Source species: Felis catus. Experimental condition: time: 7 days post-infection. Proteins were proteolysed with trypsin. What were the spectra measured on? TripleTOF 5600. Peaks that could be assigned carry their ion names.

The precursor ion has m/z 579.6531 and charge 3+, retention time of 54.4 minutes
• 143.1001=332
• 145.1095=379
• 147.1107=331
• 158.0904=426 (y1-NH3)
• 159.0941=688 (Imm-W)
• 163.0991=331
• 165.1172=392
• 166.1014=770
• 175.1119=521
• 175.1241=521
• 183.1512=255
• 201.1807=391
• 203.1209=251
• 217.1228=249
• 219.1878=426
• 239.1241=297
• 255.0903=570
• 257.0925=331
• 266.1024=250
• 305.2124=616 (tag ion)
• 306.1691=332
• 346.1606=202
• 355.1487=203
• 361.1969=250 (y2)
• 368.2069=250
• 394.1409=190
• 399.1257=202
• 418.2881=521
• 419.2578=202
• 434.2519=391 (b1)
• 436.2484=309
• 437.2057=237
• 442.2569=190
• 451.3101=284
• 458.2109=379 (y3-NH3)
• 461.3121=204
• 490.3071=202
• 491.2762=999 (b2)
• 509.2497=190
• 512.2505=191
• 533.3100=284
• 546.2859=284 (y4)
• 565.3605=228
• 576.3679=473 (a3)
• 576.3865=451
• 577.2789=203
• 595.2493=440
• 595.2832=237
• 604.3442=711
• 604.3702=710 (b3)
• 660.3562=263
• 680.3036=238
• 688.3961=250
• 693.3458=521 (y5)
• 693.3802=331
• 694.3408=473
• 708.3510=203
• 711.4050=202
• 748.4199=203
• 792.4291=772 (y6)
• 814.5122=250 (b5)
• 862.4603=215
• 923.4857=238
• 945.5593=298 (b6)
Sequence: [+304.2054]-EGLPLMVFANWR
Reliability: 99%
Alternative assignments: none found
Calculated monoisotopic mass: 1735.9387 Da | Explained intensity: 31% | Protein: Acetyl-CoA carboxylase 1 (ACACA, A0ABI8ACI9) | Residues: 2075-2086 | Taxon: Felis catus | Observed mass: 1735.937 Da | Order taken from the database: P4-L5, A9-N10, W11-R12